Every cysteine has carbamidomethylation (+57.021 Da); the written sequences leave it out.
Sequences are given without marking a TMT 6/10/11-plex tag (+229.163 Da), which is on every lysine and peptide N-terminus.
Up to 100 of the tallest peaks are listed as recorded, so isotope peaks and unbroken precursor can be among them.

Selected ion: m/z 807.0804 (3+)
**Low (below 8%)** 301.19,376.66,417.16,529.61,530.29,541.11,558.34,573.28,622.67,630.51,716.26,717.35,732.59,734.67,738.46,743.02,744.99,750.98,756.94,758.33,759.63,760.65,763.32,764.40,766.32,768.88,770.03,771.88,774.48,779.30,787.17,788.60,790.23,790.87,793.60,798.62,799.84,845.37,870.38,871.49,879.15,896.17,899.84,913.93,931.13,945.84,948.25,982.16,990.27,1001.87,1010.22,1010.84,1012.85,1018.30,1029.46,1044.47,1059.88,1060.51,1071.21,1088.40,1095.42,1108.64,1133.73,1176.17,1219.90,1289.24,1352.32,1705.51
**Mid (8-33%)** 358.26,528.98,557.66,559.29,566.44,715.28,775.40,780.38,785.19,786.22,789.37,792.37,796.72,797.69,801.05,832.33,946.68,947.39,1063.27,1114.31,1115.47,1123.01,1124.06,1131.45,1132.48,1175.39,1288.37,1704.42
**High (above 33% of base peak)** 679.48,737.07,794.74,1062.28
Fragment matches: 559.29 y5, 715.28 y6 +R, 358.26 y6++, 1131.45 y10, 566.44 y10++, 679.48 y12++ +LI, 737.07 y13++ +D, 794.74 y14++ +D, 945.84 y17++ +TSD, 1059.88 y19++ +VE, 301.19 b1 +A, 528.98 b3 +VE, 717.35 b5 +TS, 832.33 b6 +D, 947.39 b7 +D, 1062.28 b8 +D, 1175.39 b9 +L, 1288.37 b10 +I, 1123.01 b19++, 870.38 y8-NH3, 557.66 y10-NH3++ or y10-H2O++, 801.05 precursor-H2O+++, 716.26 y6 13C, 948.25 b7 13C, 1063.27 b8 13C, 1132.48 y10 13C, 1289.24 b10 13C
Call: AVETSDDDLIPFGDRPTVSR
Confidence in the match: confident
Chemical formula: C101[13C]4H168N27[15N]O37; Bond coverage: 11 of 19; Protein's organism: Mus musculus; Neutral mass: 2418.219 Da; Residues whose order the peaks leave open: V2-E3, T4-S5, P11-D14, P16-S19

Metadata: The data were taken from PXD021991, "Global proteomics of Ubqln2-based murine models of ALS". Organisms in this study: Homo sapiens and Mus musculus. The sample: material: hippocampus; tmt channels: Ubqln2 knockout and wild type littermates mixed; method: TMT10-plex SPS-MS3, Orbitrap Fusion; fraction: 8. Proteolysis was carried out with trypsin. Spectra were acquired by CID fragmentation. Fragment masses are of low resolution, good to about 0.5 m/z.